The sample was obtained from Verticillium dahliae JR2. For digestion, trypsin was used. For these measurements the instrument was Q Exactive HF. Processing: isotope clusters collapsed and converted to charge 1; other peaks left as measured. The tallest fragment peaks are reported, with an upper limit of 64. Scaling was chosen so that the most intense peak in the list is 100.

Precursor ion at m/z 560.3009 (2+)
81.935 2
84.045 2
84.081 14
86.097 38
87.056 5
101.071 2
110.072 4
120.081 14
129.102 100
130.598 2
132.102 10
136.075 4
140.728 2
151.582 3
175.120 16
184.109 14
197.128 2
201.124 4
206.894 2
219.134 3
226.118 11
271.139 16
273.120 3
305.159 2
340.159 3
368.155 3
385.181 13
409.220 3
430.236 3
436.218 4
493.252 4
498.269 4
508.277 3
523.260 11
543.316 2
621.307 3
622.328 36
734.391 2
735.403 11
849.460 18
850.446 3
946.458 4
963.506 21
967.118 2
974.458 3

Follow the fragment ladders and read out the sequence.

With m/z 560.3009 and charge 2+, the precursor has a neutral mass of 1118.587 Da.

Reading the y ions from the C-terminus, with water plus a proton (19.018) as the start:
y1 175.120: +156.102 = R
y3 409.220: +234.100 = a gap that may be A + Y, or F + S, or H + P (this step gives no order)
y4 523.260: +114.040 = N
y5 622.328: +99.068 = V
y6 735.403: +113.075 = L/I
y7 849.460: +114.057 = N
y8 963.506: +114.046 = N
Last y ion to whole peptide (MH+): 156.09 = V with the terminal +57.02

b-ion ladder, read starting at the N-terminus, from a single proton (1.007):
b2 271.139: +270.132 = a gap that may be N + R (this step gives no order)
b3 385.181: +114.042 = N
b4 498.269: +113.088 = L/I

What the steps support is [+57.0215]-VNNLVN(234.100 Da)R; they leave the rest open. Leu and Ile weigh the same, so both are written L.

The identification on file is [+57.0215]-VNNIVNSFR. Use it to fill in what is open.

234.100: SF, 234.100 by calculation
Total: 1118.583 Da calculated, 1118.587 Da from the precursor.

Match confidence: fairly high, 85%
Peak labels: {"immonium L/I": 86.10, "immonium N": 87.06, "immonium F": 120.08, "a1": 129.10, "y1": 175.12, "b2": 271.14, "y2-NH3": 305.16, "b3-NH3": 368.16, "b3": 385.18, "y3": 409.22, "b4": 498.27, "y4": 523.26, "y5": 622.33, "y6": 735.40, "y7": 849.46, "y8-NH3": 946.46, "y8": 963.51}